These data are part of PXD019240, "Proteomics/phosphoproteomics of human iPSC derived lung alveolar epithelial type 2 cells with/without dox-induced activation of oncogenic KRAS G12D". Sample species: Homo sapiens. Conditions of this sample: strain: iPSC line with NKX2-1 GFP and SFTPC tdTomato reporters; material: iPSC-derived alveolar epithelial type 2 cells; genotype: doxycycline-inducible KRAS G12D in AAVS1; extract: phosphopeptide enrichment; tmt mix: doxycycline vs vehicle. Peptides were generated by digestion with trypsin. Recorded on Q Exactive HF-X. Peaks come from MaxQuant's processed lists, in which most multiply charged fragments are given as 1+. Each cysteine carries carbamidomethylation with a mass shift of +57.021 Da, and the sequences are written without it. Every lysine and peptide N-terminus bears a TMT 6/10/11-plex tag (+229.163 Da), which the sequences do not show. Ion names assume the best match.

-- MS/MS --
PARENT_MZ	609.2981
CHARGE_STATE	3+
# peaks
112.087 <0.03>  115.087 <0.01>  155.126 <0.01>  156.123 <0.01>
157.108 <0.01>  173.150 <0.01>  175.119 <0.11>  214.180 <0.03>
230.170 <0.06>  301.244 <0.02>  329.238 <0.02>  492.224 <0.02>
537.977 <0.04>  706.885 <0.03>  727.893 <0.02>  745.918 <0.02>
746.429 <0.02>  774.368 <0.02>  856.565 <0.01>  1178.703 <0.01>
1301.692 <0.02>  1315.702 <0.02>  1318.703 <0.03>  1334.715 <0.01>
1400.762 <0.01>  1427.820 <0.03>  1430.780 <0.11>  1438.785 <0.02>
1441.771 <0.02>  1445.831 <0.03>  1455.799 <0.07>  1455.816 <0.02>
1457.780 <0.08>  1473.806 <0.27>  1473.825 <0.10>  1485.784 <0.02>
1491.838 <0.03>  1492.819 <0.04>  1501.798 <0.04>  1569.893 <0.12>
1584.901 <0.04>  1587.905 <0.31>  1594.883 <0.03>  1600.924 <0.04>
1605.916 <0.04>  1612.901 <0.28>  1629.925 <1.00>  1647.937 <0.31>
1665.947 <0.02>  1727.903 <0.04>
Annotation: 175.12 = y1, 492.22 = y4, 329.24 = b1, 157.11 = y1-H2O, 774.37 = y7-H3PO4, 856.57 = b4-H3PO4, 301.24 = a1, 112.09 = imm. R-NH3, 230.17 = tag ion
Peptide: VTKS(ph)GS(ph)RGMER (tentative); else VT(ph)KSGS(ph)RGMER (doubtful)
The doubt is over which residue is modified.
Species: Homo sapiens | Observed mass: 1824.872 Da